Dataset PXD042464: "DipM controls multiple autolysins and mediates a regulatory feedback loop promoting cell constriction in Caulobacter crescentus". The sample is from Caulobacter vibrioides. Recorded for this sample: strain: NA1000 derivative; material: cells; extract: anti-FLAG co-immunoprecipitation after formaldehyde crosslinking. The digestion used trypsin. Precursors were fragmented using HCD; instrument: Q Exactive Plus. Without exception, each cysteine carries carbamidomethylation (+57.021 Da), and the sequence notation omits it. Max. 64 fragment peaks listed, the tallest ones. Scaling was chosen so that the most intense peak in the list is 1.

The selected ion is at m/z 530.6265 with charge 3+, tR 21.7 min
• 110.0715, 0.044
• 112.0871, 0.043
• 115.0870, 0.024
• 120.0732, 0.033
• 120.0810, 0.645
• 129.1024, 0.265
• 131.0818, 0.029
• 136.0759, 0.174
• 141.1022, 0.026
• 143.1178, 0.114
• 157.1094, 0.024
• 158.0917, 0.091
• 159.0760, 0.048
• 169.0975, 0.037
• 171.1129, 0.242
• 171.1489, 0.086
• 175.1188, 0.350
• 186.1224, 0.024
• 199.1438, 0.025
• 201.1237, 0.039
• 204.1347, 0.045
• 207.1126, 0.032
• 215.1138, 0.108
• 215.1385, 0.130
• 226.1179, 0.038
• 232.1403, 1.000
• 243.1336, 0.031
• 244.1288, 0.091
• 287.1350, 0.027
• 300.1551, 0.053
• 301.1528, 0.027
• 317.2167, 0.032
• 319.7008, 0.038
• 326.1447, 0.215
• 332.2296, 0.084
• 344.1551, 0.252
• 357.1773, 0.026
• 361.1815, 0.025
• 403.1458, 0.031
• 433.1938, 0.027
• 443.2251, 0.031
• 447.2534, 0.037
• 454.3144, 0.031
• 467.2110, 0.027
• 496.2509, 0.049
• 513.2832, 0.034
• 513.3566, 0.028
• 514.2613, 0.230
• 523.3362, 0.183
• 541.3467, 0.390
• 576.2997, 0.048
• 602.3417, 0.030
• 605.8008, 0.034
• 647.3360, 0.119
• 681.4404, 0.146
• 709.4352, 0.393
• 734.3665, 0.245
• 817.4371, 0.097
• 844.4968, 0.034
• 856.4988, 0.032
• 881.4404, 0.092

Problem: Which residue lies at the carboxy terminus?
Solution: Lysine [K].

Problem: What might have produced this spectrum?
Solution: RLIASPAFSAEDKGK
Confidence in the match: 0.99
Next best: n/a

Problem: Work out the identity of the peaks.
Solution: y2 = 204.1347, y3 = 332.2296, y4 = 447.2534, y5 = 576.2997, y6 = 647.3360, y7 = 734.3665, y8 = 881.4404, b4 = 454.3144, b5 = 541.3467, b6(2+) = 319.7008, b7 = 709.4352, b8 = 856.4988, y1-H2O = 129.1024, y2-H2O = 186.1224, b5-H2O = 523.3362, a7 = 681.4404, DKG internal = 301.1528, SAED internal = 403.1458, imm(R-NH3) = 112.0871, imm(F) = 120.0810